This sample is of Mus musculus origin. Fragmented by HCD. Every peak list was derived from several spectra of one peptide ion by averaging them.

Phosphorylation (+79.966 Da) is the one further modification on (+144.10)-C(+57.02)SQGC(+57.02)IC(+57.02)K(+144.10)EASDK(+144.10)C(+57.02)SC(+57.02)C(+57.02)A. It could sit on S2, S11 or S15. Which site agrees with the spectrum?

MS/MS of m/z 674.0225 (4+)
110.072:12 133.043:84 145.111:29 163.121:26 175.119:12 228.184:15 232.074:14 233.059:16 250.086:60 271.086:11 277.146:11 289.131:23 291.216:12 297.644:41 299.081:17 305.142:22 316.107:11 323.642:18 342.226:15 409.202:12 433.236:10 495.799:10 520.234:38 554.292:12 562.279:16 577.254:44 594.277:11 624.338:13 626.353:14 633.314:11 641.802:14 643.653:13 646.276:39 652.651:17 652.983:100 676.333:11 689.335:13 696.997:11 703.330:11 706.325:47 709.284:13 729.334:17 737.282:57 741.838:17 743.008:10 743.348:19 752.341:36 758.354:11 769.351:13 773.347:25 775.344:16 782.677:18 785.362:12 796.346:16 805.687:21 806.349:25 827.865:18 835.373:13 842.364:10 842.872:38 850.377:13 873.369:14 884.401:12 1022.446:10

It sits on S15: (+144.10)-C(+57.02)SQGC(+57.02)IC(+57.02)K(+144.10)EASDK(+144.10)C(+57.02)S(+79.97)C(+57.02)C(+57.02)A. Judged by b13^3 at 652.983, b11^2 at 785.362 and b12^2 at 842.872, the fit is to S15 and not to S11. Ion(s) b4 at 577.254, b13^3 at 652.983 and b9^2 at 706.325: match for S15, no match for S2.

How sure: fairly confident
Runners-up: (+144.10)-C(+57.02)SQGC(+57.02)IC(+57.02)K(+144.10)EAS(+79.97)DK(+144.10)C(+57.02)SC(+57.02)C(+57.02)A - doubtful
Ions assigned for the leading candidate: 652.983 (b13^3), 133.043 (imm. C(cam)), 250.086 (y2), 737.282 (b5), 706.325 (b9^2), 577.254 (b4), 520.234 (b3), 842.872 (b12^2), 145.111 (cleaved tag), 305.142 (b1), 741.838 (b10^2), 562.279 (int(C(+57.02)K(+144.10)E)), 232.074 (y2-18), 641.802 (b8^2), 873.369 (y12-98^2), 709.284 (a5), 850.377 (b6), 785.362 (b11^2), 633.314 (int(C(+57.02)K(+144.10)EA)), 277.146 (a1)